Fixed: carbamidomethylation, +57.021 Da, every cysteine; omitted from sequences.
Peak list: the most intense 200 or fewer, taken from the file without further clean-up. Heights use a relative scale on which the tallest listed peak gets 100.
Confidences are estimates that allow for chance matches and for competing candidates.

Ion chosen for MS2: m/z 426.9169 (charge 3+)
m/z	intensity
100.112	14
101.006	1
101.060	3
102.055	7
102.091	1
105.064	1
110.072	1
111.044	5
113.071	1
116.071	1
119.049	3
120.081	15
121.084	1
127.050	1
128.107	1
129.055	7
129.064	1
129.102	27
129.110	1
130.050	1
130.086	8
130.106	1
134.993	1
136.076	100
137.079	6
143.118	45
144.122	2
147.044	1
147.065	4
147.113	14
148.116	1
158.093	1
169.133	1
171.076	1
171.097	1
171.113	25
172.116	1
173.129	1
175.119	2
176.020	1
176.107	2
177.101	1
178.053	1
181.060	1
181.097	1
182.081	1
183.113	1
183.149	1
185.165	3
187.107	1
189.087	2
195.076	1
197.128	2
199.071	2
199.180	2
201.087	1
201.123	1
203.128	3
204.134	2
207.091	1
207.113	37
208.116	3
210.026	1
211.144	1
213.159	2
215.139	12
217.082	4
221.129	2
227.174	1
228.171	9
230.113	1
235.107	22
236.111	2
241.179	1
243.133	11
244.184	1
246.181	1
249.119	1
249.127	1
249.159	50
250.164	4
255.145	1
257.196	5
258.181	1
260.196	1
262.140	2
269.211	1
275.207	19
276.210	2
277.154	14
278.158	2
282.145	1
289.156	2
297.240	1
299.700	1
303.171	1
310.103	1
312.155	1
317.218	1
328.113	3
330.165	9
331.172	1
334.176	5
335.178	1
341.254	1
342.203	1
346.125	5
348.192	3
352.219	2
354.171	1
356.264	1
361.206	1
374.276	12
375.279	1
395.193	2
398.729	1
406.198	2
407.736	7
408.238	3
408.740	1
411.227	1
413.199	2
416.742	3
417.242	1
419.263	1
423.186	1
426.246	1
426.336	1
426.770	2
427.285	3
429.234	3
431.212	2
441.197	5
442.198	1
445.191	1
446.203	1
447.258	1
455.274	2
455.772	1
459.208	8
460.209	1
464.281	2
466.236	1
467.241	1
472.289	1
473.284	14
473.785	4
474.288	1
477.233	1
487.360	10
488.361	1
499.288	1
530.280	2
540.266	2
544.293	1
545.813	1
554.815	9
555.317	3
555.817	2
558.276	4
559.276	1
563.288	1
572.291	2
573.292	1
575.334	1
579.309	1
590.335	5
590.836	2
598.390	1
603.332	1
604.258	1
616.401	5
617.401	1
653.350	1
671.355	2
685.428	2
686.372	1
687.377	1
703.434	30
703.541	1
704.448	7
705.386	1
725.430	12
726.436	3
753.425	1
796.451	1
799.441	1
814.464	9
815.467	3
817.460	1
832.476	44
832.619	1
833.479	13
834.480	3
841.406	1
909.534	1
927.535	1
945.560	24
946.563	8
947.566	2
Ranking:
  VAYLESEIVKK - almost certain
PTMs: none | Chemical formula: C59H99N13O18 | Theoretical neutral mass: 1277.7231 Da | Share of listed intensity explained: 80% | Cleavages seen: 10 of 10 | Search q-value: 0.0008 | Protein: Coronin-A (corA, P27133) | Species: Dictyostelium discoideum | Measured neutral mass: 1277.729 Da
Annotation: [(136.076, "imm. Y"), (249.159, "int(YL-CO)"), (143.118, "a2"), (832.476, "y7"), (207.113, "int(AY-CO)"), (703.434, "y6"), (129.102, "y1-H2O"), (171.113, "b2"), (945.560, "y8"), (235.107, "int(AY)"), (275.207, "y2"), (277.154, "int(YL)"), (473.284, "y8++"), (147.113, "y1"), (833.479, "y7 13C"), (374.276, "y3"), (215.139, "int(LE-CO)"), (243.133, "int(LE)"), (487.360, "y4"), (330.165, "int(LES)"), (554.815, "y9++"), (228.171, "int(VK)"), (814.464, "y7-H2O"), (459.208, "int(LESE)"), (946.563, "y8 13C"), (130.086, "y1-NH3"), (407.736, "y7-H2O++"), (102.055, "imm. E"), (137.079, "imm. Y 13C"), (590.335, "y10++"), (346.125, "int(ESE)"), (257.196, "y2-H2O"), (616.401, "y5"), (334.176, "b3"), (217.082, "int(ES)"), (250.164, "int(YL-CO) 13C"), (473.785, "y8++ 13C"), (208.116, "int(AY-CO) 13C"), (555.317, "y9++ 13C"), (429.234, "int(SEIV)"), (348.192, "int(AYL)"), (328.113, "int(ESE-H2O)"), (834.480, "y7 13C2"), (416.742, "y7++"), (185.165, "int(IV-CO)"), (408.238, "y7-H2O++ 13C"), (815.467, "y7-H2O 13C"), (278.158, "int(YL) 13C"), (464.281, "y8-H2O++"), (590.836, "y10++ 13C"), (236.111, "int(AY) 13C"), (406.198, "int(YLE)"), (276.210, "y2 13C"), (199.071, "int(ES-H2O)"), (144.122, "a2 13C"), (947.566, "y8 13C2"), (685.428, "y6-H2O"), (213.159, "int(IV)"), (352.219, "y6++"), (555.817, "y9++ 13C2"), (189.087, "int(ES-CO)"), (375.279, "y3 13C"), (474.288, "y8++ 13C2"), (477.233, "int(AYLE)"), (488.361, "y4 13C"), (312.155, "int(LES-H2O)"), (342.203, "int(EIV)"), (460.209, "int(LESE) 13C"), (617.401, "y5 13C"), (299.700, "y5-H2O++"), (258.181, "y2-NH3"), (356.264, "y3-H2O"), (172.116, "b2 13C"), (417.242, "y7++ 13C"), (331.172, "int(LES) 13C"), (408.740, "y7-H2O++ 13C2"), (341.254, "int(IVK)"), (244.184, "y4++"), (335.178, "b3 13C"), (447.258, "b4"), (598.390, "y5-H2O"), (148.116, "y1 13C"), (419.263, "a4"), (545.813, "y9-H2O++")]

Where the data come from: Species listed for the study: Dictyostelium discoideum and Salmonella enterica subsp. enterica serovar Typhimurium str. 14028S. Experimental condition: fraction: gel slice 5. Proteolysis: trypsin. MS2 spectra: HCD, acquired on Q Exactive.